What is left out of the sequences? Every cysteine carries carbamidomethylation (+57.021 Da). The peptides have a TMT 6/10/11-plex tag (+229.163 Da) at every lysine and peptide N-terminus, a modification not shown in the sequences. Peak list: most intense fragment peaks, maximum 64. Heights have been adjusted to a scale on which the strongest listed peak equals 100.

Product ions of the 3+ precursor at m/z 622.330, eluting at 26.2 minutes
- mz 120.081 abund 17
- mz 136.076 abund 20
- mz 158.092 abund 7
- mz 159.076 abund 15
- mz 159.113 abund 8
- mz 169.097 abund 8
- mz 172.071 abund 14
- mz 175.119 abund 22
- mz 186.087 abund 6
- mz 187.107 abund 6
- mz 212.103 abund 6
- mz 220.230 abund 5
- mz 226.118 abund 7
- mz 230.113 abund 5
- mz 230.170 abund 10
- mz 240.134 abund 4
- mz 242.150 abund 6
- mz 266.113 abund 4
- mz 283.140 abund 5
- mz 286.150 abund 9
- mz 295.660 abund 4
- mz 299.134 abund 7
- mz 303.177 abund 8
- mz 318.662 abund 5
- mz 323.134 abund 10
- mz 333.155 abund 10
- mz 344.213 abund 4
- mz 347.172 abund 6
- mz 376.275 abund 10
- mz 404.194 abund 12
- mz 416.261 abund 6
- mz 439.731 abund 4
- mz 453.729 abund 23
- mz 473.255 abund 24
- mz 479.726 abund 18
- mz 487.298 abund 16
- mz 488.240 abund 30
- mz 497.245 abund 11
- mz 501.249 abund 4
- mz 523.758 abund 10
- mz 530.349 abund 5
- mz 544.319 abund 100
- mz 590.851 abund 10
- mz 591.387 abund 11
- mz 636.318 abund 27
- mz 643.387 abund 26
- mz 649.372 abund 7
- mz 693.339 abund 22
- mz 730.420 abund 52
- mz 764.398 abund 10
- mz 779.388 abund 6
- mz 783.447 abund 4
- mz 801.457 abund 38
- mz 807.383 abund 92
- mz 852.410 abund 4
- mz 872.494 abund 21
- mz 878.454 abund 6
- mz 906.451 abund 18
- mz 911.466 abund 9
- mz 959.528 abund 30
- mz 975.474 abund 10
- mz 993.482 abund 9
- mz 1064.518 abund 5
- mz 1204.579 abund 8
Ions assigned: 136.076 = immonium Y; 158.092 = y1-NH3; 159.076 = internal-SA; 159.113 = internal-VS-CO; 169.097 = internal-VS-H2O; 172.071 = internal-GN; 175.119 = y1; 187.107 = internal-VS; 212.103 = internal-SAA-H2O; 230.113 = internal-SAA; 230.170 = intact tag; 242.150 = internal-IQ; 286.150 = y2-NH3; 303.177 = y2; 344.213 = b1; 416.261 = y3; 473.255 = b2; 487.298 = y4; 544.319 = y5; 636.318 = b3; 643.387 = y6; 693.339 = b4; 730.420 = y7; 779.388 = a5; 783.447 = y8-H2O; 801.457 = y8; 807.383 = b5; 872.494 = y9; 878.454 = a6; 906.451 = b6; 959.528 = y10; 975.474 = b7-H2O; 993.482 = b7; 1064.518 = b8; 1204.579 = b10-H2O
Match: NEYGNVSAASVGAIQR
Reliability: firm
Monoisotopic mass: 1863.9642 Da | Intensity explained: 71% | Neutral mass: 1863.968 Da | Stretches of unproven order: none

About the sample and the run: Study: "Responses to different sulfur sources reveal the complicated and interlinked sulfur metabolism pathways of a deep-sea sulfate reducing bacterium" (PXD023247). Source organism: Oceanidesulfovibrio marinus. Sample details: run type: fraction series; strain: CS1; material: cells. Digest: trypsin. The spectra come from Q Exactive Plus, and fragmentation was by HCD.